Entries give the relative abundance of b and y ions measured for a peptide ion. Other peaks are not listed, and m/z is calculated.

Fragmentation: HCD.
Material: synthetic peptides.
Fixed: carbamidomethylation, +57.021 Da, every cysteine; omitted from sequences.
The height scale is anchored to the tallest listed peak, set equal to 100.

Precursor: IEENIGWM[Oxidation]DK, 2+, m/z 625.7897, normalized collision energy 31
147.113 32 y_1
243.134 82 b_2
262.140 12 y_2
372.177 13 b_3
383.184 2 y_6²⁺
409.175 26 y_3
440.205 6 y_7²⁺
486.219 18 b_4
595.254 15 y_4
599.304 8 b_5
652.276 100 y_5
765.360 22 y_6
879.403 22 y_7
1008.445 48 y_8
1137.488 22 y_9

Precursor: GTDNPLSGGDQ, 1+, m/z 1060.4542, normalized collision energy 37
147.076 93 y_1
159.076 48 b_2
262.103 46 y_2
274.103 30 b_3
319.125 20 y_3
376.146 24 y_4
388.146 100 b_4
463.178 59 y_5
485.199 70 b_5
576.262 19 y_6
598.283 28 b_6
673.315 94 y_7
685.315 19 b_7

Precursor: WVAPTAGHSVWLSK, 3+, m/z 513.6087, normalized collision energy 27
147.113 5 y_1
234.145 11 y_2
286.155 20 b_2
347.229 4 y_3
357.192 4 b_3
428.737 3 y_7²⁺
457.248 2 y_8²⁺
492.767 5 y_9²⁺
533.308 5 y_4
543.291 7 y_10²⁺
591.817 71 y_11²⁺
627.336 100 y_12²⁺
632.377 2 y_5
676.870 17 y_13²⁺
719.409 8 y_6
856.468 4 y_7
907.442 2 b_9
913.489 7 y_8
984.526 5 y_9
1085.574 6 y_10
1182.627 2 y_11

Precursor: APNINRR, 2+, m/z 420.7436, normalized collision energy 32
169.097 10 b_2
175.119 45 y_1
279.677 7 y_4²⁺
283.140 8 b_3
331.220 2 y_2
336.699 7 y_5²⁺
385.225 100 y_6²⁺
396.224 3 b_4
445.263 6 y_3
558.347 5 y_4
666.368 7 b_6
672.390 12 y_5
769.443 3 y_6

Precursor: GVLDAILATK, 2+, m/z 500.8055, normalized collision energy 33
147.113 7 y_1
157.097 33 b_2
248.160 18 y_2
270.181 6 b_3
319.198 30 y_3
422.761 3 y_8²⁺
432.282 36 y_4
456.245 2 b_5
545.366 20 y_5
616.403 53 y_6
731.430 100 y_7
844.514 72 y_8

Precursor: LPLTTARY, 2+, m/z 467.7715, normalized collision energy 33
182.081 27 y_1
211.144 31 b_2
324.228 2 b_3
338.182 2 y_2
409.219 4 y_3
411.229 45 y_7²⁺
510.267 21 y_4
611.315 100 y_5
724.399 73 y_6
821.452 28 y_7

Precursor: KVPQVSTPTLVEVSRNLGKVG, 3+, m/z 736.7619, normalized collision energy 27
175.108 11 y_2
228.171 19 b_2
303.203 3 y_3
360.224 5 y_4
465.280 3 y_9²⁺
575.845 5 b_11²⁺
734.928 16 y_14²⁺
740.430 3 b_7
785.452 5 y_15²⁺
811.467 5 b_15²⁺
828.968 27 y_16²⁺
830.484 8 y_8
878.502 35 y_17²⁺
925.031 8 b_17²⁺
929.553 8 y_9
938.531 5 b_9
942.531 11 y_18²⁺
953.541 24 b_18²⁺
991.057 100 y_19²⁺
1017.589 11 b_19²⁺
1040.592 8 y_20²⁺
1051.615 8 b_10
1058.595 11 y_10
1157.664 5 y_11
1468.848 5 y_14

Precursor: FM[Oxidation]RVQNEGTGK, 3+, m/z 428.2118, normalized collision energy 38
147.113 48 y_1
204.134 100 y_2
226.110 10 b_3²⁺
295.111 3 b_2
305.182 33 y_3
339.673 2 b_5²⁺
362.203 66 y_4
396.695 3 b_6²⁺
451.212 30 b_3
491.246 22 y_5
494.762 11 y_9²⁺
550.281 16 b_4
568.280 9 y_10²⁺
605.289 16 y_6
678.339 15 b_5
733.348 4 y_7
792.382 7 b_6
832.416 4 y_8